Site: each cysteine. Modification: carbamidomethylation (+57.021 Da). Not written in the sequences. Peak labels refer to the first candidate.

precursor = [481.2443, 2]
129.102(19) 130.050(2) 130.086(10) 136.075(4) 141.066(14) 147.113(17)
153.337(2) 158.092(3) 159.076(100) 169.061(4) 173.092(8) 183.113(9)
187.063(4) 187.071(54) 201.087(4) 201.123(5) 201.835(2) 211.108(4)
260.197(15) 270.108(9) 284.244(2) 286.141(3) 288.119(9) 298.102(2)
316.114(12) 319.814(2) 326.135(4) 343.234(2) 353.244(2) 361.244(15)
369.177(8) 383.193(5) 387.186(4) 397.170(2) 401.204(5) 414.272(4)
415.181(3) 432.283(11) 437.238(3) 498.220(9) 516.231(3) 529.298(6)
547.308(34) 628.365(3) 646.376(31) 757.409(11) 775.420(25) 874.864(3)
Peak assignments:
129.102 → y1-H2O+
130.086 → y1-NH3+
147.113 → y1+
159.076 → a2+
169.061 → b2-H2O+
173.092 → internal AT
187.071 → b2+
201.087 → internal AE
260.197 → y2+
286.141 → internal VDA
288.119 → a3+
298.102 → b3-H2O+
316.114 → b3+
343.234 → y3-H2O+
361.244 → y3+
387.186 → a4+
397.170 → b4-H2O+
401.204 → internal DATL
414.272 → y4-H2O+
415.181 → b4+
432.283 → y4+
529.298 → y5-H2O+
547.308 → y5+
628.365 → y6-H2O+
646.376 → y6+
757.409 → y7-H2O+
775.420 → y7+
Best hit: DAEVDATLK
Probability: 0.99
Runners-up: none
Modified residues: none
Monoisotopic mass: 960.4764 Da
Error: -2.4 ppm
Intensity explained: 81%
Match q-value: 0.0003
Species: Homo sapiens

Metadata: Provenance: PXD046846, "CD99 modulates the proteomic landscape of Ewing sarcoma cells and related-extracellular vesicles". Sample species: Homo sapiens. Recorded for this sample: strain: TC-71; material: extracellular vesicles from cell culture medium; health: Ewing sarcoma; medium: IMDM with 10% vesicle-depleted fetal bovine serum; time: 24 h conditioning; extract: RIPA lysate, tryptic digest. Protein digestion was performed with trypsin. Analysis was carried out on Q Exactive.